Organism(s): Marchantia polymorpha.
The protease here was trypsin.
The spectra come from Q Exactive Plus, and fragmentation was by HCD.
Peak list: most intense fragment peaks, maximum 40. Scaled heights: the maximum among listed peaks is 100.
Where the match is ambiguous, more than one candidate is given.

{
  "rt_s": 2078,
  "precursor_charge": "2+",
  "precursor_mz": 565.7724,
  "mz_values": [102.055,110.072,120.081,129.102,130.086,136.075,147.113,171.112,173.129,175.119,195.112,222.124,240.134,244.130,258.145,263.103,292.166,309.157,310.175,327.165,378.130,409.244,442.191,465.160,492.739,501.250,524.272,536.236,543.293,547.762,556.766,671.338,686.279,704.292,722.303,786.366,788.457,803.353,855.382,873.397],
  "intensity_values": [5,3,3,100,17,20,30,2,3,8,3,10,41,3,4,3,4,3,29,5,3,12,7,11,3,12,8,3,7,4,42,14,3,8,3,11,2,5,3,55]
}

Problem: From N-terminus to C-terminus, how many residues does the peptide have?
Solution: Number of residues: 9.

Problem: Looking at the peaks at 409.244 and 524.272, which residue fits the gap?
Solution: They sit 115.028 apart, and that matches aspartate (D) (residue mass 115.027).

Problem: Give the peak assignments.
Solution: 147.113 is y1 +K; 310.175 is y2 +Y; 409.244 is y3 +V; 524.272 is y4 +D; 671.338 is y5 +F; 786.366 is y6 +D; 873.397 is y7 +S; 501.250 is y8²⁺ +K; 258.145 is b2 +EK; 722.303 is b6; 129.102 is y1-H2O; 130.086 is y1-NH3; 292.166 is y2-H2O; 855.382 is y7-H2O; 492.739 is y8-NH3²⁺; 240.134 is b2-H2O; 327.165 is b3-H2O; 442.191 is b4-H2O; 704.292 is b6-H2O; 803.353 is b7-H2O; 102.055 is a1; 556.766 is prec-H2O²⁺; 263.103 is internal DF; 378.130 is internal DFD; 465.160 is internal SDFD; 120.081 is imm. F; 136.075 is imm. Y

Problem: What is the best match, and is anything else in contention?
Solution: EKSDFDVYK - high

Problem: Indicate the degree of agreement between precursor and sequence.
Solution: The theoretical m/z is 565.7719, which gives an error of +1.0 ppm.

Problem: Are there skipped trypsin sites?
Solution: The number of missed sites is 1: after K2.